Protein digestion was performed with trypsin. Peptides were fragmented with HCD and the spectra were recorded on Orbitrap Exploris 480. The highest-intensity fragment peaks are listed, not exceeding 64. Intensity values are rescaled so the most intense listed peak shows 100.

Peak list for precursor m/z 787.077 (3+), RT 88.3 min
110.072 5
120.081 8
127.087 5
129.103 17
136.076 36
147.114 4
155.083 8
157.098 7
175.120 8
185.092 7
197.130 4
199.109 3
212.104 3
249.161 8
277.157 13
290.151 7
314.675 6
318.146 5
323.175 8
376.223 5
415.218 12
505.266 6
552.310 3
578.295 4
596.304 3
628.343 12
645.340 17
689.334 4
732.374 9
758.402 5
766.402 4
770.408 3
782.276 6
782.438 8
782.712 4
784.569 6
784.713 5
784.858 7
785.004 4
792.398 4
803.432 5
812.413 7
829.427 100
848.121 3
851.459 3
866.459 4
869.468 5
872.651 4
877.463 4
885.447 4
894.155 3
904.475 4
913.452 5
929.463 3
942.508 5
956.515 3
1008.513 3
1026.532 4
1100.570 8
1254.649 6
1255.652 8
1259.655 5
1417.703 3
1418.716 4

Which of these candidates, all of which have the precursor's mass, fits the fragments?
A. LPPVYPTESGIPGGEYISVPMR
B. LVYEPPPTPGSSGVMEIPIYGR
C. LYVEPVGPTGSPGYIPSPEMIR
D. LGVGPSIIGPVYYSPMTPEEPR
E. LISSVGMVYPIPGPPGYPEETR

Candidate C, LYVEPVGPTGSPGYIPSPEMIR.

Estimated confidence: 99%
Annotated peaks: 829.427 (y7) | 136.076 (Y immonium) | 645.340 (y5) | 129.103 (internal-VG-28) | 277.157 (b2) | 415.218 (y7(2+)) | 732.374 (y6) | 323.175 (y5(2+)) | 1255.652 (b13 M+1) | 249.161 (a2) | 175.120 (y1) | 1100.570 (b11) | 155.083 (internal-GP) | 185.092 (internal-SP) | 157.098 (internal-VG) | 812.413 (y7-17) | 1254.649 (b13) | 505.266 (b4) | 376.223 (b3) | 942.508 (y8) | 318.146 (internal-PGY) | 1259.655 (y11) | 758.402 (b7) | 127.087 (internal-GP-28) | 1418.716 (b14 M+1) | 792.398 (y15-18(2+)) | 197.130 (internal-PV) | 1417.703 (b14) | 956.515 (b9) | 199.109 (internal-PT)